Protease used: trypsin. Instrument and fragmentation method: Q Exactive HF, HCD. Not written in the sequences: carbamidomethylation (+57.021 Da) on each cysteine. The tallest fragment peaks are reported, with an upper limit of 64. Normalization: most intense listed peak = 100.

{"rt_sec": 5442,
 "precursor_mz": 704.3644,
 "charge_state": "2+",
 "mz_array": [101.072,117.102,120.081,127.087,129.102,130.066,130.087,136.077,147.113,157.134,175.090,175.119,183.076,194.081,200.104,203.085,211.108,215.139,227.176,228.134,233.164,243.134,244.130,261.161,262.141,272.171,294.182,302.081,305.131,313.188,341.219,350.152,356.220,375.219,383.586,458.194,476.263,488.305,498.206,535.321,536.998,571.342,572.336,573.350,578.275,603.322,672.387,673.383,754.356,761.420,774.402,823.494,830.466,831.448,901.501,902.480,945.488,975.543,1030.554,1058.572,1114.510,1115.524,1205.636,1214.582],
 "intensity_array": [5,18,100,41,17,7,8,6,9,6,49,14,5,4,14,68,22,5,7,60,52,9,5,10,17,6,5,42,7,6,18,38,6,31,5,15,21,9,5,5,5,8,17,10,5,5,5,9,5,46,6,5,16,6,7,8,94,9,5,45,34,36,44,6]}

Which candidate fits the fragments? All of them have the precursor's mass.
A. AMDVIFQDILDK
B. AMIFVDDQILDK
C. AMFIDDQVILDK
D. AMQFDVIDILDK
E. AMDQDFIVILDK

Final answer: C, AMFIDDQVILDK.

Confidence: high
Fragment annotation: 101.072 = imm. Q, 120.081 = imm. F, 129.102 = y1-H2O, 130.087 = y1-NH3, 147.113 = y1, 175.090 = a2, 203.085 = b2, 227.176 = internal IL, 228.134 = internal QV, 233.164 = internal FI-CO, 244.130 = y2-H2O, 261.161 = internal FI, 262.141 = y2, 341.219 = internal QVI, 350.152 = b3, 375.219 = y3, 488.305 = y4, 578.275 = b5, 603.322 = y10^2, 830.466 = y7, 945.488 = y8, 1058.572 = y9, 1205.636 = y10